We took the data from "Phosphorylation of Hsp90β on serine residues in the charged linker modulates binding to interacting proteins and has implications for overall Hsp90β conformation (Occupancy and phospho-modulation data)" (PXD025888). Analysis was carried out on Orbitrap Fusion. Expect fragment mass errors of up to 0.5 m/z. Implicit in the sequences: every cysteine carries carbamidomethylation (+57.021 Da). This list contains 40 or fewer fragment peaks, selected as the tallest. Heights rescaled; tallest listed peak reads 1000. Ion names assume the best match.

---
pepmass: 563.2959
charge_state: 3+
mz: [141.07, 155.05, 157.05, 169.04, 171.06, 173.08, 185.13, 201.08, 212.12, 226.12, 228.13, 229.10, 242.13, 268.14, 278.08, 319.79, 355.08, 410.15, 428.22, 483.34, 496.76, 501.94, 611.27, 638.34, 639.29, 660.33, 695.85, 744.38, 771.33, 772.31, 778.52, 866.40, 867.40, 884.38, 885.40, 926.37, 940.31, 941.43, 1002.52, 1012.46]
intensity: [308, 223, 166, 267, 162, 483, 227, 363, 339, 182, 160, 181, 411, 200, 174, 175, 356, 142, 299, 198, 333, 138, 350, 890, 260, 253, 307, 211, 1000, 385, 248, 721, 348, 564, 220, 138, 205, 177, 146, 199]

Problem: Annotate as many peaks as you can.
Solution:
mz,ion
155.05,y1 +K[Label:13C(6)15N(2)]
212.12,y2 +G
171.06,y3++ +E
428.22,y4 +S
638.34,y6 +PL
319.79,y6++
866.40,y8 +PM
1002.52,y9 +K[Label:13C(6)15N(2)]
501.94,y9++
660.33,y12++ +GEM
695.85,y13++ +A
744.38,y14++ +P
496.76,y14+++
201.08,b2 +LS
185.13,b4++ +PA
278.08,b6++ +GE
410.15,y4-H2O
173.08,a2
639.29,y6 13C
867.40,y8 13C

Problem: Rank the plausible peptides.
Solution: LSPAGEMK[Label:13C(6)15N(2)]PMPLSEGK[Label:13C(6)15N(2)], 99%

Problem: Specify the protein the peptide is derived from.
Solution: Bcl-2-like protein 13 (BCL2L13, Q9BXK5), residues 443 to 458.

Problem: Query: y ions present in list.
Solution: y1, y2, y3, y4, y6, y8, y9, y12, y13 and y14.

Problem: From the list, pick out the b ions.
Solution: b2, b4 and b6.